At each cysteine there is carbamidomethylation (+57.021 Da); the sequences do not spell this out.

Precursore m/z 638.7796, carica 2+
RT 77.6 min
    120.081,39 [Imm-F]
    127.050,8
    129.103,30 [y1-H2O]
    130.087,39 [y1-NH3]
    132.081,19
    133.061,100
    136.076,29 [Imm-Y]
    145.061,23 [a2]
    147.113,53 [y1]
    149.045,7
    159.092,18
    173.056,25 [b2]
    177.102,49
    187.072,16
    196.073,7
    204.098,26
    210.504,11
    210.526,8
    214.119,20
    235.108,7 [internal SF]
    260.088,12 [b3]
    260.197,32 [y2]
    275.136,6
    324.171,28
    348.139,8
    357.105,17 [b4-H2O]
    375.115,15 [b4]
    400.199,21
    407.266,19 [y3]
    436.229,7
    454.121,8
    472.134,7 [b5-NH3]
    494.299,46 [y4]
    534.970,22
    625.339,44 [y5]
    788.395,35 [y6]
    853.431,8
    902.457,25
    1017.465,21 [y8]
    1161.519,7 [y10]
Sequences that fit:
* N[+0.9840]GSDNYMSFLK | 0.99
Mods: deamidation on N1 | Elemental formula: C55H81N13O20S | Monoisotopic mass: 1275.5442 Da | Precursor error: +0.4 ppm | Backbone bonds with an ion: 10 of 10 | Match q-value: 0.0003 | Protein: Oligopeptidase F (CD630_34890, Q180Y9) | Stretches of unproven order: none

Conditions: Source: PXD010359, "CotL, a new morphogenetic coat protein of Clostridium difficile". Derived from Clostridioides difficile 630. Recorded for this sample: strain: 630; material: spores; extract: total spore proteins, urea 8 M. Proteolytic enzyme: trypsin. Peptides were fragmented with HCD and the spectra were recorded on Q Exactive HF.